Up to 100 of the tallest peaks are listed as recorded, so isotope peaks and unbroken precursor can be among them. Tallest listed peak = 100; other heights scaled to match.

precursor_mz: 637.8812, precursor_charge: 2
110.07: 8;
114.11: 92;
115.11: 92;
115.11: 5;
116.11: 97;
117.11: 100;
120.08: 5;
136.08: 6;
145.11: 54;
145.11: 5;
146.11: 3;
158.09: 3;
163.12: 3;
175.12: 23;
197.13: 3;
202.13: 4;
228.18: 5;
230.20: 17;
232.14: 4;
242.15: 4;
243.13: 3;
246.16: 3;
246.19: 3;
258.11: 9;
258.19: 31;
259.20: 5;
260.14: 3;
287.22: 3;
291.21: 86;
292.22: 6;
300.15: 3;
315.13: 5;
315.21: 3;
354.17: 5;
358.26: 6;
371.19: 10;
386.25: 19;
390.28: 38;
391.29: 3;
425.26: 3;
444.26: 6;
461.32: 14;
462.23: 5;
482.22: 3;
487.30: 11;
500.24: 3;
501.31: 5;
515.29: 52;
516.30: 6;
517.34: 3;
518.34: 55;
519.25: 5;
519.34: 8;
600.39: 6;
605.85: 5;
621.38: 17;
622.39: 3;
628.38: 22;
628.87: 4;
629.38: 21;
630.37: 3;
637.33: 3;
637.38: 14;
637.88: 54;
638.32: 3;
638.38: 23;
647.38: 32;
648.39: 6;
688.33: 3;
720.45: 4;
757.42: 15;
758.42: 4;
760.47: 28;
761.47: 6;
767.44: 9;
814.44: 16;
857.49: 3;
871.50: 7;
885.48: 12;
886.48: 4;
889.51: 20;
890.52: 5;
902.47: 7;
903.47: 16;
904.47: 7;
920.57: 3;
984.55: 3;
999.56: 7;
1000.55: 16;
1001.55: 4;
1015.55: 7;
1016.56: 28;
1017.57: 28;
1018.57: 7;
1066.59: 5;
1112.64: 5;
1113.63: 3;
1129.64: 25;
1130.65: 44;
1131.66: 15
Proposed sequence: [iTRAQ4plex]-LQELEGAVK[iTRAQ4plex] (confidence 0.99)
PTMs: an iTRAQ 4-plex tag on the N-terminus and an iTRAQ 4-plex tag on K9 | Formula: C51[13C]6H99N13[15N]2O17 | Calculated monoisotopic mass: 1273.7485 Da | Precursor mass error: -0.5 ppm | Cleavages seen: 8 of 8 | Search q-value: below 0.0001 | Protein's organism: Mus musculus | Measured neutral mass: 1273.748 Da
Labelled peaks: tag reporter 114.11, tag reporter 115.11, tag reporter 115.11, tag reporter 116.11, tag reporter 117.11, tag ion 145.11, tag ion 13C 146.11, a1 230.20, internal EL 243.13, internal QE 258.11, b1 258.19, b1 13C 259.20, y1 291.21, y1 13C 292.22, internal LEG 300.15, a2 358.26, internal QEL 371.19, b2 386.25, y2 390.28, y2 13C 391.29, y3 461.32, a3 487.30, internal QELE 500.24, y4-NH3 501.31, b3 515.29, b3 13C 516.30, y4 518.34, y4 13C 519.34, a4 600.39, b4 628.38, precursor++ 637.88, precursor++ 13C 638.38, y5 647.38, y5 13C 648.39, b5 757.42, b5 13C 758.42, y6 760.47, y6 13C 761.47, b6 814.44, a7 857.49, y7-H2O 871.50, b7 885.48, b7 13C 886.48, y7 889.51, y7 13C 890.52, b8 984.55, y8-H2O 999.56, y8-NH3 1000.55, y8-NH3 13C 1001.55, y8 1017.57, y8 13C 1018.57

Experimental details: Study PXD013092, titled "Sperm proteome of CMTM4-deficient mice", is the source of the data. Derived from Mus musculus. Enzyme: trypsin. Mass spectrometer used: Q Exactive.